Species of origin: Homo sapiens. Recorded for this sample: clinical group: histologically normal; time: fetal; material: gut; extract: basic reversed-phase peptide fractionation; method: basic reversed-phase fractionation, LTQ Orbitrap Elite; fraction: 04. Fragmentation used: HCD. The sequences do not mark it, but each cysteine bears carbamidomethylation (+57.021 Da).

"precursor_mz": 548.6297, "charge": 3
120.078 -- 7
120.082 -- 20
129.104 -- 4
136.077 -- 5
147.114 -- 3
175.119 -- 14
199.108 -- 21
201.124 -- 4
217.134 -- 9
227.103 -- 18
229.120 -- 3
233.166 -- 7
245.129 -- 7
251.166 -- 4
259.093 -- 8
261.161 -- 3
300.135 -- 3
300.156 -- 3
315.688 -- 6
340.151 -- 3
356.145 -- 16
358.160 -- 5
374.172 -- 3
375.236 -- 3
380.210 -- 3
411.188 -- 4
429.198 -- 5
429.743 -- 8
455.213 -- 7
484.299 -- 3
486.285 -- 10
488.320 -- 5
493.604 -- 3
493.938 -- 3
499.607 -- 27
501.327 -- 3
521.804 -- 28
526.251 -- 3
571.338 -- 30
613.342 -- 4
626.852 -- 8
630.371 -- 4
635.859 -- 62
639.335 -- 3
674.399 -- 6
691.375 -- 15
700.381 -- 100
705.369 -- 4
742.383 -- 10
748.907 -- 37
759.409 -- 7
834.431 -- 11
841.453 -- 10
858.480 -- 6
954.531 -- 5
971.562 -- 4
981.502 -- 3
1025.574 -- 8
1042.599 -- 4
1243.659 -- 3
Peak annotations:
175.119  y1
501.327  y4
251.166  y4^2
630.371  y5
315.688  y5^2
759.409  y6
380.210  y6^2
858.480  y7
429.743  y7^2
971.562  y8
486.285  y8^2
1042.599  y9
521.804  y9^2
571.338  y10^2
635.859  y11^2
700.381  y12^2
748.907  y13^2
499.607  y13^3
245.129  b2
374.172  b3
484.299  y4-17
613.342  y5-17
742.383  y6-17
841.453  y7-17
954.531  y8-17
1025.574  y9-17
626.852  y11-18^2
691.375  y12-18^2
217.134  a2
199.108  int(PE-28)
201.124  int(EV-28)
227.103  int(PE)
229.120  int(EV)
259.093  int(EE)
300.156  int(EVA)
340.151  int(EEV-18)
356.145  int(PEE)
358.160  int(EEV)
429.198  int(EEVA)
455.213  int(PEEV)
526.251  int(PEEVA)
639.335  int(PEEVAI)
120.082  immonium F
Rank 1: FPEEVAIVEELGRR
Confidence in the match: firm, 99%
Alternative assignments: -
Chemical formula: C73H118N20O23
Precursor mass error: -0.4 ppm
Intensity explained: 88%
Bond coverage: 11 of 13
Protein match: Pro-glucagon (GCG, P01275)
Location: 132-145
Species: Homo sapiens
Precursor neutral mass: 1642.867 Da
Order not fixed by the main ion series: L11-R13